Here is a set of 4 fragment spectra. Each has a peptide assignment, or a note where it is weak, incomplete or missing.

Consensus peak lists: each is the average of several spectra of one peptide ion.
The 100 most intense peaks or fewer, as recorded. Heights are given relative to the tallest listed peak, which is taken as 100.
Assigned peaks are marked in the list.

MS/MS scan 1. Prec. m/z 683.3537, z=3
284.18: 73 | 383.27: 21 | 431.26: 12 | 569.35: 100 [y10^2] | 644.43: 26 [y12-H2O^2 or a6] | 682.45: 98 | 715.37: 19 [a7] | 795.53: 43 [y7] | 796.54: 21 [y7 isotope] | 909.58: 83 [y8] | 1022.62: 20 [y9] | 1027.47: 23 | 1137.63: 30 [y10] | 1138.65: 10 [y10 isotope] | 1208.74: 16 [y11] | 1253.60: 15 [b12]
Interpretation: WVEAGEAPADINLL[+6.0201]GEMVK, 90%

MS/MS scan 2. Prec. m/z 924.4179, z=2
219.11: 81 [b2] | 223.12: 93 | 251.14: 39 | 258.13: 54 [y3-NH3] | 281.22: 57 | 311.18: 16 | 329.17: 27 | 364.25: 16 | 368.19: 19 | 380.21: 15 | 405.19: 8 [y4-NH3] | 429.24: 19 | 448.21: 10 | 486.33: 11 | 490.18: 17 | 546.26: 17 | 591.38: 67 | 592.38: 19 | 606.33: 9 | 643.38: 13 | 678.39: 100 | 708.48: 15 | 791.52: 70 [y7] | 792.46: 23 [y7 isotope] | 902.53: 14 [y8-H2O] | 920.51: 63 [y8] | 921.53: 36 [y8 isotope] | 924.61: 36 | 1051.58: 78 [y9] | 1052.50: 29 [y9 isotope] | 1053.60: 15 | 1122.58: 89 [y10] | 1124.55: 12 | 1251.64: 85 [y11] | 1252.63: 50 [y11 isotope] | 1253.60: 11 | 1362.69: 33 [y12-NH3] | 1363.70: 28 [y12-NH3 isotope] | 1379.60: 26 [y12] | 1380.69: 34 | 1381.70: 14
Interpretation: SMSYQEAMEL[+6.0201]SYFGAK, 90%

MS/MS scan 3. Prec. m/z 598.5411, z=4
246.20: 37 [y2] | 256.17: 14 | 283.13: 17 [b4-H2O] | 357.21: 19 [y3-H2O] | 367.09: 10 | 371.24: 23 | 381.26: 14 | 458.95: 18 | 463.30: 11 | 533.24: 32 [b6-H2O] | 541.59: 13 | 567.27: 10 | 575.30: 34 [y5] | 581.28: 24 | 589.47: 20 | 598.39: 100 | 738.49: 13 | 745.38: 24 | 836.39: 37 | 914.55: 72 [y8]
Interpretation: VSGGSYEYFEGMGLPELISEVK, 60%

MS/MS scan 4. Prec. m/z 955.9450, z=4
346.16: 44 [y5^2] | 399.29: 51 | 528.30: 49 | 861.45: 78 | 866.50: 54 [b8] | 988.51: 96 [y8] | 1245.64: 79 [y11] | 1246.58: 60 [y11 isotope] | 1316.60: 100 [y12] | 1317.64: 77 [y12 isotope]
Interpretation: VTGFDQAFTQEQYPFATEVMDVADAAQVAQVC[+57.0215]QR, 60%

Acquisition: The sample analysed here came from Escherichia coli. How were the ions fragmented? By HCD. Fragments were measured at unit resolution, so match them within 0.5 m/z.